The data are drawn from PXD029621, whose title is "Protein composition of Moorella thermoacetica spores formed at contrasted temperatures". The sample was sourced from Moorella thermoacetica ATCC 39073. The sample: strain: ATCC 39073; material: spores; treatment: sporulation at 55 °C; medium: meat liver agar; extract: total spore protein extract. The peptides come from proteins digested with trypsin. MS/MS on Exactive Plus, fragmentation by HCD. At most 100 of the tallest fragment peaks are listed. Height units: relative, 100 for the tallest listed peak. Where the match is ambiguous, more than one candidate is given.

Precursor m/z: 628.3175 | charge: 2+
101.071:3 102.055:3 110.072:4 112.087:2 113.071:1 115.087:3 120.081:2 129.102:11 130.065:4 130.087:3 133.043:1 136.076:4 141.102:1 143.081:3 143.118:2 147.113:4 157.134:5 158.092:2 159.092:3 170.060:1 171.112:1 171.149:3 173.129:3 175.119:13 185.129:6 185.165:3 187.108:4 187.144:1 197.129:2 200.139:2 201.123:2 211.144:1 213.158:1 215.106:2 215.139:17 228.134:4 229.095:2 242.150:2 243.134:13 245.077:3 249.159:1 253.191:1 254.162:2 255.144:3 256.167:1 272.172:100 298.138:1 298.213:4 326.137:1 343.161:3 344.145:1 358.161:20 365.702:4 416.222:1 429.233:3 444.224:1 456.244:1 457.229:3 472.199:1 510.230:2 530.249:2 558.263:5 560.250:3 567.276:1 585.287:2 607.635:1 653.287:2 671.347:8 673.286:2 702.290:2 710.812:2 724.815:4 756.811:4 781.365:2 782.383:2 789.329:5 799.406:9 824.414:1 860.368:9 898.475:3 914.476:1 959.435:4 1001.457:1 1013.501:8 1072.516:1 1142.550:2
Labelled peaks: y1+ +R = 175.119; y2+ +P = 272.172; y4+ +GD = 444.224; y5+ +N = 558.263; y6+ +L = 671.347; y7+ +Q = 799.406; y8+ +V = 898.475; y9+ +D = 1013.501; y10+ +E = 1142.550; b2+ +IE = 243.134; b3+ +D = 358.161; b4+ +V = 457.229; b5+ +Q = 585.287; y1-NH3+ = 158.092; y2-H2O+ = 254.162; y2-NH3+ = 255.144; y7-NH3+ = 782.383; b5-H2O+ = 567.276; a2+ = 215.139; a4+ = 429.233; int(VQ-CO) = 200.139; int(VQ) = 228.134; int(QL) = 242.150; int(ED) = 245.077; int(EDV-H2O) = 326.137; int(DVQ) = 343.161; int(EDV) = 344.145; int(DVQL) = 456.244; Q immonium = 101.071; E immonium = 102.055; R-NH3 immonium = 112.087
Matches: {"IEDVQLNGDPR": 0.99}
Mods: none | Bonds covered: 9 of 10 | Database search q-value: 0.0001 | Precursor neutral mass: 1254.620 Da | Order not shown by the fragments: G8-D9